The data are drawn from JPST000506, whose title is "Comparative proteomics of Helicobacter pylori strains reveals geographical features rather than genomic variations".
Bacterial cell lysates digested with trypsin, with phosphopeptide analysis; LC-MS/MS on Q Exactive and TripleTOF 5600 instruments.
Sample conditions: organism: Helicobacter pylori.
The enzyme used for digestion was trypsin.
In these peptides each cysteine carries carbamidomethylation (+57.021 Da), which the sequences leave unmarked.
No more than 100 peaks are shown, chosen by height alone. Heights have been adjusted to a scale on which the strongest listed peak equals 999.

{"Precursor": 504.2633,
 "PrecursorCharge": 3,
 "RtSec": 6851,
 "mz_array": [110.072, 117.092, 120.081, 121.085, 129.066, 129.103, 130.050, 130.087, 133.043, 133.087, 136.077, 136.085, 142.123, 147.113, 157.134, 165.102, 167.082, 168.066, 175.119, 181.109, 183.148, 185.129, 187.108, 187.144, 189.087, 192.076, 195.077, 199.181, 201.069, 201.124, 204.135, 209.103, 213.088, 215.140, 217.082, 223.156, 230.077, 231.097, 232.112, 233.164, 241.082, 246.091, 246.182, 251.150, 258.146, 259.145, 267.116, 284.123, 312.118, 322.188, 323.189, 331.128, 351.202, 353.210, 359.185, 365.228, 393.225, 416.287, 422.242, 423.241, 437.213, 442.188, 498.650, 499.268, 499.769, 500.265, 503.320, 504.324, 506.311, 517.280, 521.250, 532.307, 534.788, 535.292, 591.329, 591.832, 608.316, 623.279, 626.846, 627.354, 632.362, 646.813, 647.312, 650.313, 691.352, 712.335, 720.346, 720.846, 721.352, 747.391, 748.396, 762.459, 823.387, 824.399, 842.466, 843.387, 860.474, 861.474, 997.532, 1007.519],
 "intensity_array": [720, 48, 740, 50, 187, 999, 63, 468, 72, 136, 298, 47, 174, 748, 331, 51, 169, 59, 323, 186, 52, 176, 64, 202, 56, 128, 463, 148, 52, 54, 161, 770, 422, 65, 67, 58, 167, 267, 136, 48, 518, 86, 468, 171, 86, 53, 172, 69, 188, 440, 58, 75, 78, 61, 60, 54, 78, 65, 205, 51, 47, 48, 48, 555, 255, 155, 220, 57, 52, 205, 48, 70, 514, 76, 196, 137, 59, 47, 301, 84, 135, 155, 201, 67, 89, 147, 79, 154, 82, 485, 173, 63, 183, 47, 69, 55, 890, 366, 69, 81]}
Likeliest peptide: EEALAHLDESGIVK
Chance of being right: 0.99
Close rivals: nothing close
Modifications: none
Elemental formula: C65H107N17O24
Monoisotopic mass: 1509.7675 Da
Matched intensity: 49%
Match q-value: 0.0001
Protein match: Bifunctional DNA-directed RNA polymerase subunit beta-beta' (rpoBC, O25806)
Location: 869-882
Taxon: Helicobacter pylori
Matched peaks: 147.113 is y1, 246.182 is y2, 416.287 is y4, 632.362 is y6, 747.391 is y7, 860.474 is y8, 997.532 is y9, 499.268 is y9 2+, 534.788 is y10 2+, 591.329 is y11 2+, 626.846 is y12 2+, 129.103 is y1-H2O, 130.087 is y1-NH3, 842.466 is y8-H2O, 241.082 is b2-H2O, 312.118 is b3-H2O, 231.097 is a2, 258.146 is internal-SGI, 322.188 is internal-LAH, 393.225 is internal-ALAH, 437.213 is internal-AHLD, 110.072 is immonium H, 323.189 is internal-LAH M+1, 499.769 is y9 2+ M+1, 535.292 is y10 2+ M+1, 591.832 is y11 2+ M+1, 748.396 is y7 M+1, 861.474 is y8 M+1